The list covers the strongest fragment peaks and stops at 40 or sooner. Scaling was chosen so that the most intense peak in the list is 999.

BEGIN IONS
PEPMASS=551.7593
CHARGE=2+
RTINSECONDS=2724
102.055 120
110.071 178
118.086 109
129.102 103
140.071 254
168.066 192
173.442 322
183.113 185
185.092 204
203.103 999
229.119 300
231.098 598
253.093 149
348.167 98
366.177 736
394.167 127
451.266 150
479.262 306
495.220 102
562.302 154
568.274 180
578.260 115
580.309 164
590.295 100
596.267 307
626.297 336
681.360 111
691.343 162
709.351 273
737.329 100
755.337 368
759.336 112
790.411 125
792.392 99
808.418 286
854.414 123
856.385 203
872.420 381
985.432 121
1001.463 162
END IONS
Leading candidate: TELDHIM[Oxidation]EV [0.99]
PTMs: oxidation on M7 | Chemical formula: C46H75N11O18S | Intensity explained: 74% | Cleavages seen: 7 of 8 | Protein: SERTA domain-containing protein 2 (SERTAD2, Q14140) | Protein positions: 302-310 | Neutral mass: 1101.504 Da | Order not fixed by the main ion series: D4-H5
Identified fragments:
ion	m/z
imm. E	102.055
imm. H	110.071
y1	118.086
a2	203.103
y2-H2O	229.119
b2	231.098
internal-DH	253.093
internal-LDH	366.177
y3	394.167
internal-LDHI	479.262
internal-ELDH	495.220
a5	568.274
b5-H2O	578.260
y5-CH4SO	580.309
b5	596.267
y5-H2O	626.297
a6	681.360
b6-H2O	691.343
b6	709.351
y6	759.336
b7-CH4SO	792.392
y7-CH4SO	808.418
y7-H2O	854.414
b7	856.385
y7	872.420
b8	985.432
y8	1001.463

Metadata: The sample was taken from Homo sapiens. Was there a digestion step? No, the peptides were measured without protease treatment. Run on Orbitrap Fusion.